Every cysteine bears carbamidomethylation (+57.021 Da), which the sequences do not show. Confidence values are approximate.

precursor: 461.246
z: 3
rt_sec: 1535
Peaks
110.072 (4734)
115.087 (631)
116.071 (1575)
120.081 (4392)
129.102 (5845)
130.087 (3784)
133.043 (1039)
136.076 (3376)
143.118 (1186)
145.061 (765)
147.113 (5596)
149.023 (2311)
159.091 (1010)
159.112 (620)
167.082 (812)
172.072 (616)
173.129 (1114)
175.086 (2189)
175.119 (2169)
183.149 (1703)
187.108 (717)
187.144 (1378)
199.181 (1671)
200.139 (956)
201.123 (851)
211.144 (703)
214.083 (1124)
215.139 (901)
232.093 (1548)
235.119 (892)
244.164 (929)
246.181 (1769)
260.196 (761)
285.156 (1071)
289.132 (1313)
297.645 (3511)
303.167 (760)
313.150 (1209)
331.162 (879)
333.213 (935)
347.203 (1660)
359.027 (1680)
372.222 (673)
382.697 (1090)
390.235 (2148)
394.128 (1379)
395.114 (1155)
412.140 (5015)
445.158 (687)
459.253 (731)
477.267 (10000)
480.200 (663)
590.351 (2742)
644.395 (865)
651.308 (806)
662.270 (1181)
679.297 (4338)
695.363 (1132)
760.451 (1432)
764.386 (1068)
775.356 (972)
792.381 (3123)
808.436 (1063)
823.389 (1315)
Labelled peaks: y1 +K = 147.113; y2 +V = 246.181; y3 +S = 333.213; y4 +G = 390.235; y5 +S = 477.267; y6 +I = 590.351; y8 +GL = 760.451; b3 +CNH = 412.140; b6 +PLG = 679.297; b7 +L = 792.381; y1-H2O = 129.102; y1-NH3 = 130.087; y4-H2O = 372.222; y4-NH3²⁺ = 187.108; y5-H2O = 459.253; b3-H2O = 394.128; b3-NH3 = 395.114; b6-NH3 = 662.270; b7-NH3 = 775.356; a1 = 133.043; a6 = 651.308; a7 = 764.386; internal SG = 145.061; internal IS-CO = 173.129; internal PL-CO = 183.149; internal IS = 201.123; internal PL = 211.144; internal SGS-H2O = 214.083; internal SGS = 232.093; internal HP = 235.119; internal SGSV = 331.162; immonium H = 110.072
Best match: CNHPLGLISGSVK
P(correct): 99%
Chemical formula: C59H100N18O18S; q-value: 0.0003; Protein: ferroxidase (f5, A0A1S3NXF1); Observed mass: 1380.716 Da; Order not shown by the fragments: C1-H3, P4-L5

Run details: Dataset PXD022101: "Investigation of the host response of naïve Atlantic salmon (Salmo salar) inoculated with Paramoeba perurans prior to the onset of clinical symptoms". In terms of species, the sample is from Salmo salar. Conditions of this sample: material: blood serum. The digest was prepared with trypsin. Mass spectrometer Q Exactive, fragmentation HCD.